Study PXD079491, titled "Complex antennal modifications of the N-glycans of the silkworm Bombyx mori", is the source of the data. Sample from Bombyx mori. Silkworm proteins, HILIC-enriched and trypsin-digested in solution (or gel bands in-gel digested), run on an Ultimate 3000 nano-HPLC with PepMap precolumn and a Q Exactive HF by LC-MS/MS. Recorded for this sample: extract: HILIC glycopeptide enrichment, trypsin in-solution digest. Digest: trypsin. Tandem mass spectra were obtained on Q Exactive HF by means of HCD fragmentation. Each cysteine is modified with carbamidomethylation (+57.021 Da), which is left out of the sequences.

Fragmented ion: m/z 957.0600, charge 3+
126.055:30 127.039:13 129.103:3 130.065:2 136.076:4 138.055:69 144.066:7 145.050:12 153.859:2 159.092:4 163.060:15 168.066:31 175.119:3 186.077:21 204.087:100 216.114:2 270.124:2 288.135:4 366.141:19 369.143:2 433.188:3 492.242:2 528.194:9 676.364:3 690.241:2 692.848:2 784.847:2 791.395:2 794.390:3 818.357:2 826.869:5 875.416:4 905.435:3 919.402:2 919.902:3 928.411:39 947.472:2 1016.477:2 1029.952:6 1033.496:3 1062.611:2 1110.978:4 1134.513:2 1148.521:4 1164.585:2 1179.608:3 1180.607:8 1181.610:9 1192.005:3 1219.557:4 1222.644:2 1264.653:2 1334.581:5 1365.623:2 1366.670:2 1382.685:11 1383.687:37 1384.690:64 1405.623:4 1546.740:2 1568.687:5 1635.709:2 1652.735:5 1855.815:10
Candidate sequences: {"WTYADADQNDALN[+1216.4229]R": "probable"}
PTMs: an N-glycan of composition HexNAc2Hex5 on N13
Error: +4.4 ppm
Matched intensity: 55%
Bond coverage: 3 of 13
Fragment assignments: 136.076 imm Y, 138.055 HexNAc fragment, 144.066 HexNAc fragment, 159.092 imm W, 168.066 HexNAc-2H2O, 175.119 y1, 186.077 HexNAc-H2O, 204.087 HexNAc, 270.124 b2-H2O, 288.135 b2, 366.141 HexHexNAc, 433.188 b3-H2O, 528.194 Hex2HexNAc, 826.869 Y0²⁺, 928.411 y8-NH3, 1016.477 y9, 1029.952 Y2²⁺, 1110.978 Y3²⁺, 1192.005 Y4²⁺, 1365.623 y12, 1652.735 Y0, 1855.815 Y1